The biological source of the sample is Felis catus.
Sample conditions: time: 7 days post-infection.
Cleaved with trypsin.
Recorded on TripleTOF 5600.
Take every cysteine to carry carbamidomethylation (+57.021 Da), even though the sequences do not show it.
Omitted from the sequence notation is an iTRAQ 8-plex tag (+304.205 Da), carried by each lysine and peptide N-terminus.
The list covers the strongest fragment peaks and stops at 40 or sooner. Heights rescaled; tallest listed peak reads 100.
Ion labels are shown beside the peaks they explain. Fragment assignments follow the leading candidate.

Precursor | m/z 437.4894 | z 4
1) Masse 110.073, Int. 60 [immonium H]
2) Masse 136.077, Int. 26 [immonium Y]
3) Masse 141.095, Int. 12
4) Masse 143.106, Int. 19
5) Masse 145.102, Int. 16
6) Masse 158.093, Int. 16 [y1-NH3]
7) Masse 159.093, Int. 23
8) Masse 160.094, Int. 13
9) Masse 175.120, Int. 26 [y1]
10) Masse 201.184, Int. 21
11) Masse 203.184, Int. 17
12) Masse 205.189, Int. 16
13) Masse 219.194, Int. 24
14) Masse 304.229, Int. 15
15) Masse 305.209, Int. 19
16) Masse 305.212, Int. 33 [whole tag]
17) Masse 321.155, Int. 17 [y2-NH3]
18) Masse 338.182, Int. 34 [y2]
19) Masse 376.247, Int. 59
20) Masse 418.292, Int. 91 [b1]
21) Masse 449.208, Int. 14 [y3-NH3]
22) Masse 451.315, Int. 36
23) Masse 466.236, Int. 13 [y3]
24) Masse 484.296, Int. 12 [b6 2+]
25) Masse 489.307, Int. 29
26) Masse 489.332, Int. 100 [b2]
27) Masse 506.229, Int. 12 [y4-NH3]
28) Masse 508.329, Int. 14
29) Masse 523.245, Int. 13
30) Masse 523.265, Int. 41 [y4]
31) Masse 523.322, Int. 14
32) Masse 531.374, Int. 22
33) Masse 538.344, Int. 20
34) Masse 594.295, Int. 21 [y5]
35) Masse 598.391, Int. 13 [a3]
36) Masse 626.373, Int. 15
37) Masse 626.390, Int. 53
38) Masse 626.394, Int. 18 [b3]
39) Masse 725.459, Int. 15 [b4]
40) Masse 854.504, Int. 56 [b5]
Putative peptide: IAHVELADAGQYR [almost certain]
Mods: only the fixed ones; Share of listed intensity explained: 57%; Backbone bonds with an ion: 11 of 12; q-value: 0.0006; Protein: Heparan sulfate proteoglycan 2 (HSPG2, A0ABI8AJX6); Residues: 3569-3581; Residues whose order the peaks leave open: A7-D8